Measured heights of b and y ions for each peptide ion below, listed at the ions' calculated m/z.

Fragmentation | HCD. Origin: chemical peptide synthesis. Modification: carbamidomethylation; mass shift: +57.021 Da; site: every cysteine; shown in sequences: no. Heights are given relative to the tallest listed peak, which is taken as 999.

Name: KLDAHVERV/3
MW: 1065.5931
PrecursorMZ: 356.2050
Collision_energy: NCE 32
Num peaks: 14
118.086 22 y1
274.187 129 y2
320.182 625 y5++
355.701 274 y6++
357.213 22 b3
403.230 795 y3
413.214 274 y7++
428.250 25 b4
469.756 239 y8++
502.298 999 y4
565.309 22 b5
639.357 253 y5
710.394 187 y6
825.421 186 y7

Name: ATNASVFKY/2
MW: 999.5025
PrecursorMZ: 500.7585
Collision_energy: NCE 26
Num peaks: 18
173.092 451 b2
182.081 475 y1
287.135 215 b3
310.176 356 y2
358.172 170 b4
410.222 135 b8++
414.716 72 y7++
445.204 34 b5
457.245 251 y3
465.240 105 y8++
544.273 51 b6
556.313 164 y4
643.345 666 y5
691.341 35 b7
714.382 466 y6
819.436 86 b8
828.425 999 y7
929.473 108 y8

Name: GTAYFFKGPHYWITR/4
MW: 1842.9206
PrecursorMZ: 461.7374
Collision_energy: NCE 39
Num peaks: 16
159.076 267 b2
175.119 999 y1
276.167 422 y2
389.251 475 y3
438.230 345 y6++
486.756 156 y7++
515.267 347 y8++
575.330 856 y4
579.314 478 y9++
652.849 289 y10++
726.383 144 y11++
738.393 925 y5
875.452 267 y6
972.505 280 y7
1029.526 803 y8
1157.621 200 y9